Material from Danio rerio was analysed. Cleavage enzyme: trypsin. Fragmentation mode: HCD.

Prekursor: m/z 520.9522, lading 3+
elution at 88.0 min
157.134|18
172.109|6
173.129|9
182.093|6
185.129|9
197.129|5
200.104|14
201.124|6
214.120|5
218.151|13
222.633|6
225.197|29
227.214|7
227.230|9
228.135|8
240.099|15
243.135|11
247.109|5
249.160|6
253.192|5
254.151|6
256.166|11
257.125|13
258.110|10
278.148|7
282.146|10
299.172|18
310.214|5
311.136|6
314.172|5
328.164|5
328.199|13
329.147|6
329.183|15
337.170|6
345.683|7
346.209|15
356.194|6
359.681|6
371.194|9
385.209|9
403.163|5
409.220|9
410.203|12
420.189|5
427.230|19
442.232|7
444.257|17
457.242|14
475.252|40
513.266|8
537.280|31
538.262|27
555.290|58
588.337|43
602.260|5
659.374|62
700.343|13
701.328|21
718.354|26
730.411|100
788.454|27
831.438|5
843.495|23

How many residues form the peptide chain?
Number of residues: 14.

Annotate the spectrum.
157.134 → int LA-CO
172.109 → a2
182.093 → b2-H2O
185.129 → int LA
200.104 → b2
201.124 → y2-NH3
218.151 → y2
228.135 → int VQ
240.099 → int EQ-H2O
243.135 → int IE
256.166 → int LAA
257.125 → int QQ
258.110 → int EQ
282.146 → b3-NH3
299.172 → b3
311.136 → int EQA-H2O
314.172 → int AIE
328.199 → y3-H2O
329.147 → int EQA
329.183 → y3-NH3
346.209 → y3
356.194 → int VQQ
371.194 → int IEQ
385.209 → int AAIE
409.220 → b4-H2O
410.203 → b4-NH3
420.189 → int QQY
427.230 → b4
442.232 → int AIEQ
457.242 → y4-H2O
475.252 → y4
537.280 → b5-H2O
538.262 → b5-NH3
555.290 → b5
588.337 → y5
659.374 → y6
700.343 → b6-H2O
701.328 → b6-NH3
718.354 → b6
730.411 → y7
831.438 → b7
843.495 → y8

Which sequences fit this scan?
QAVQQYLAAIEQAK
Probability correct: 99%